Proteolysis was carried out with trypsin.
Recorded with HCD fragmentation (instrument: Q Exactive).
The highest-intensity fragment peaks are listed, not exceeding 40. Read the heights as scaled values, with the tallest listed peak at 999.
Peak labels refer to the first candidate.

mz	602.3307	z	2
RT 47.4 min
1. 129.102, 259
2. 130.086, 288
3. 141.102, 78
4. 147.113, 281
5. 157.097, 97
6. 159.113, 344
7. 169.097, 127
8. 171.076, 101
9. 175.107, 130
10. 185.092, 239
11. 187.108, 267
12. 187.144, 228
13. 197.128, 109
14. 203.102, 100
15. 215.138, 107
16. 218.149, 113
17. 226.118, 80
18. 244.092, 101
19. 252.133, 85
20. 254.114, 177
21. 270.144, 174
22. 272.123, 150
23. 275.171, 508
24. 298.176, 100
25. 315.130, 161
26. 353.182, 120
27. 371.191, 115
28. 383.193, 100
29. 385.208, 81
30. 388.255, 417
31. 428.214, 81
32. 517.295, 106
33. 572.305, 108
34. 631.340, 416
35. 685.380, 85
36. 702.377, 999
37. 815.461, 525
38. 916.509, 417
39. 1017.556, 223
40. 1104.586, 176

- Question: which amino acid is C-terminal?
  Lysine, K.

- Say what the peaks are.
  y1-H2O 129.102, y1-NH3 130.086, y1 147.113, a2 159.113, b2-H2O 169.097, internal TT-CO 175.107, internal TT-H2O 185.092, b2 187.108, internal TL-CO 187.144, internal TL-H2O 197.128, internal TT 203.102, internal TL 215.138, y2 218.149, internal NE 244.092, b3-H2O 270.144, y3 275.171, internal ANE 315.130, b4-H2O 371.191, y4 388.255, internal LANE 428.214, y5 517.295, y6 631.340, y7 702.377, y8 815.461, y9 916.509, y10 1017.556, y11 1104.586

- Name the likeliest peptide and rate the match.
  VSTTLANEIGAK - secure

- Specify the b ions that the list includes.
  b2.

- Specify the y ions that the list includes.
  y1, y2, y3, y4, y5, y6, y7, y8, y9, y10 and y11.

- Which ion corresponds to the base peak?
  m/z: 702.377 | Ion: y7 | Description: the last 7 residues (ANEIGAK), charge 1+

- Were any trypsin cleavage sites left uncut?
  No missed cleavages.